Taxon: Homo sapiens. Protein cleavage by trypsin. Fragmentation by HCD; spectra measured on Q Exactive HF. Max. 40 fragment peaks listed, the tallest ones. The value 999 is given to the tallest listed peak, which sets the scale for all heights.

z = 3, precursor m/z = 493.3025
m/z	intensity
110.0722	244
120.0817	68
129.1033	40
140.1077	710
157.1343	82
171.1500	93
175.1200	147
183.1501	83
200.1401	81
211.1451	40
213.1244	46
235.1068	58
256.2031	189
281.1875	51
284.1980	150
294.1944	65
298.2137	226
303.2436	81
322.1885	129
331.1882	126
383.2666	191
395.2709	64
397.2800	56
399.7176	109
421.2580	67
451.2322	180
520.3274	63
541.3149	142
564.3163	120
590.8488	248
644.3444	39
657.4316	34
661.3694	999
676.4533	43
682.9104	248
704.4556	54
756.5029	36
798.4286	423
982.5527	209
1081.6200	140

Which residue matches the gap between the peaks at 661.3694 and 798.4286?
Measured gap 137.0592 versus residue mass 137.0589: a match to histidine (H).

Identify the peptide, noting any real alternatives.
IK[Propionyl]VVK[Propionyl]HPIFER
Estimated confidence: high
Runners-up: nothing close

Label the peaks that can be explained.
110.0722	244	immonium H
120.0817	68	immonium F
129.1033	40	none
140.1077	710	none
157.1343	82	none
171.1500	93	none
175.1200	147	y1
183.1501	83	int(PI-CO)
200.1401	81	none
211.1451	40	int(PI)
213.1244	46	none
235.1068	58	none
256.2031	189	int(K[Propionyl]V-CO)
281.1875	51	b2-NH3
284.1980	150	int(K[Propionyl]V)
294.1944	65	int(K[Propionyl]H-CO)
298.2137	226	b2
303.2436	81	none
322.1885	129	int(K[Propionyl]H)
331.1882	126	y5²⁺
383.2666	191	int(K[Propionyl]VV)
395.2709	64	none
397.2800	56	b3
399.7176	109	y6²⁺
421.2580	67	int(VK[Propionyl]H)
451.2322	180	y3
520.3274	63	int(VVK[Propionyl]H)
541.3149	142	y8²⁺
564.3163	120	y4
590.8488	248	y9²⁺
644.3444	39	y5-NH3
657.4316	34	none
661.3694	999	y5
676.4533	43	none
682.9104	248	y10²⁺
704.4556	54	none
756.5029	36	none
798.4286	423	y6
982.5527	209	y7
1081.6200	140	y8

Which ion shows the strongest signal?
That's y5 at m/z 661.3694, in other words the last 5 residues (PIFER), charge 1+.

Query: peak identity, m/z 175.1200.
m/z 175.1200 corresponds to y1, i.e. the last residue (R), charge 1+.

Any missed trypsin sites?
Count: 0.